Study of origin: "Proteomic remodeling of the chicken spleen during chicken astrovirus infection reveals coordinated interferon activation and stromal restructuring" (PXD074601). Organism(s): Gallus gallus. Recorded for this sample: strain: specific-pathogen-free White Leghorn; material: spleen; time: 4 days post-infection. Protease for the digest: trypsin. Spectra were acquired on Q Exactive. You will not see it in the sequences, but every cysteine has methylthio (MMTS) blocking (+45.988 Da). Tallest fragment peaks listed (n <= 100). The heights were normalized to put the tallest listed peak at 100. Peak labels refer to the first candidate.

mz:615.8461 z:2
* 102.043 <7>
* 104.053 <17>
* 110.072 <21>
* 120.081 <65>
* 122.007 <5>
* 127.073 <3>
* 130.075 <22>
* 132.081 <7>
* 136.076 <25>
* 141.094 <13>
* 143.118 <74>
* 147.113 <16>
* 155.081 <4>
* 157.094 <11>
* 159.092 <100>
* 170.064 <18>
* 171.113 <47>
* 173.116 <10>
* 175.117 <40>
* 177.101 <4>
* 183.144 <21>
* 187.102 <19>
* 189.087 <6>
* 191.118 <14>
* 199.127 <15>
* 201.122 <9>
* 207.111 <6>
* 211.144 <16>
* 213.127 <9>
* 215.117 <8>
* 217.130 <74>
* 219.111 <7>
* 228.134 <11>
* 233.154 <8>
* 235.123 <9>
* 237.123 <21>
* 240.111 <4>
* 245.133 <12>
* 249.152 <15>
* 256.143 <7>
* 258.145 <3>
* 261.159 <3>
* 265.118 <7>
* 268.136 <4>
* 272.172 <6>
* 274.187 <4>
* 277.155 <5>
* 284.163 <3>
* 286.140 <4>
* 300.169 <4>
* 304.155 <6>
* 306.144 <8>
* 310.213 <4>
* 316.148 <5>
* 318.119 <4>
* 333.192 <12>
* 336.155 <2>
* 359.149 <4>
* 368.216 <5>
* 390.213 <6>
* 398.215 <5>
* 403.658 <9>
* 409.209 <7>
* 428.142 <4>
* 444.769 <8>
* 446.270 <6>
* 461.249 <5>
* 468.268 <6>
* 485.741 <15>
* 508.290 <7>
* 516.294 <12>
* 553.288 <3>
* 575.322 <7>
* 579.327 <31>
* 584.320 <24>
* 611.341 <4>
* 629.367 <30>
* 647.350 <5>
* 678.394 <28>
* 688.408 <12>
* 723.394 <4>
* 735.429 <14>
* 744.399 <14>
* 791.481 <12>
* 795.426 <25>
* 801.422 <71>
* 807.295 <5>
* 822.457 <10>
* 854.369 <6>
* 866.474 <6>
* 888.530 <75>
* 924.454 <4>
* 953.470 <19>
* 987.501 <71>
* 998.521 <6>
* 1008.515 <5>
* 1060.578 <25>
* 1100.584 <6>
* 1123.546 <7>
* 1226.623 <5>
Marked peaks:
175.117 y1
508.290 y4
579.327 y5
678.394 y6
791.481 y7
888.530 y8
444.769 y8^2
1060.578 y10
171.113 b2
228.134 b3
553.288 b6
723.394 b8
822.457 b9
143.118 a2
286.140 IGD internal
310.213 PLV internal
136.076 imm(Y)
Best hit: GIGDPLVAVYAR, secure
Calculated monoisotopic mass: 1229.6768 Da; Precursor error: +0.7 ppm; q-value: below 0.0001; Protein's organism: Gallus gallus